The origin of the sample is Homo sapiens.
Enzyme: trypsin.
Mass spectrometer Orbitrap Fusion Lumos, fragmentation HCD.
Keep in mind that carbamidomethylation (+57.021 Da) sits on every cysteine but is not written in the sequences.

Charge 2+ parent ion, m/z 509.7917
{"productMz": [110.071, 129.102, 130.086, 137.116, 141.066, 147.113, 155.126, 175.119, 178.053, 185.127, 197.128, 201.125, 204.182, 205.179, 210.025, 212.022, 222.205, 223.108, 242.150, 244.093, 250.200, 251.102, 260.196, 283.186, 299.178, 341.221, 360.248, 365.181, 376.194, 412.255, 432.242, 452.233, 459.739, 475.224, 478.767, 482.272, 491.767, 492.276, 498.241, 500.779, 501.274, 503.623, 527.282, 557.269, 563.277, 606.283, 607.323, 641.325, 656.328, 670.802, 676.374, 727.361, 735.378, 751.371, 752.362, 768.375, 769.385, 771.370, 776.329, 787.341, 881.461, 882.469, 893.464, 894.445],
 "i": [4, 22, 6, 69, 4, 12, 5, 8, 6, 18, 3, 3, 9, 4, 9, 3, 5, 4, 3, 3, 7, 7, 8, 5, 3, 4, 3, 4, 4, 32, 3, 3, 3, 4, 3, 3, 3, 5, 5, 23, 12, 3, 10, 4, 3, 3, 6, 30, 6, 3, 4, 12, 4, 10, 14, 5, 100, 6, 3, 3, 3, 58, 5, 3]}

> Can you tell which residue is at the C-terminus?
R (arginine).

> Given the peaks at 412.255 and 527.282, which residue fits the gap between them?
The peaks are 115.027 apart, matching aspartate (D) with residue mass 115.027.

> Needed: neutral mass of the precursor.
1017.569 Da [(m/z − 1.00728) × 2].

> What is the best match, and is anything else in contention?
K(+8)IQNDAGVR(+10) (secure)

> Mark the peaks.
185.127	y_1 +R(+10)
341.221	y_3 +GV
412.255	y_4 +A
527.282	y_5 +D
641.325	y_6 +N
769.385	y_7 +Q
882.469	y_8 +I
250.200	b_2 +K(+8)I
607.323	b_5 +QND
751.371	y_7-18
752.362	y_7-17
376.194	y_7-18^2
360.248	b_3-18
222.205	a_2
501.274	p-17^2
242.150	internal IQ
244.093	internal DAG

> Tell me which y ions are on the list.
y1, y3, y4, y5, y6, y7 and y8.